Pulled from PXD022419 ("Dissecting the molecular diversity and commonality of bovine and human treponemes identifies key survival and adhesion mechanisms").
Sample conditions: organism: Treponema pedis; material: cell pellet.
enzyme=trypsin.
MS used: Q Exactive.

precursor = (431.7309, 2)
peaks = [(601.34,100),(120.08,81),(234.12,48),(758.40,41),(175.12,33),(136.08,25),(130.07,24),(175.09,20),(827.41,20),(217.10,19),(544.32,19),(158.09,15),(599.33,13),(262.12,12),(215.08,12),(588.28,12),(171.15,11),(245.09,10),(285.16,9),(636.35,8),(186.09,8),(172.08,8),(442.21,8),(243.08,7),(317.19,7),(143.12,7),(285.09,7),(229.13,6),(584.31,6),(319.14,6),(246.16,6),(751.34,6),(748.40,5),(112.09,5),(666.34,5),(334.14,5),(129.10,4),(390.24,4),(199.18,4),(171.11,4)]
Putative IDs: {"NFGINAAR": 0.99}
Mods: none; Monoisotopic mass: 861.4457 Da; Backbone bonds with an ion: 5 of 7; Order not fixed by the main ion series: N1-F2, I4-N5
Peak assignments: 601.34 = y6; 120.08 = imm(F); 234.12 = a2; 175.12 = y1; 544.32 = y5; 158.09 = y1-NH3; 262.12 = b2; 245.09 = b2-NH3; 285.16 = GIN internal; 186.09 = NA internal; 317.19 = y3; 143.12 = GI-CO internal; 229.13 = y2-NH3; 584.31 = y6-NH3; 319.14 = b3; 246.16 = y2; 112.09 = imm(R-NH3); 171.11 = GI internal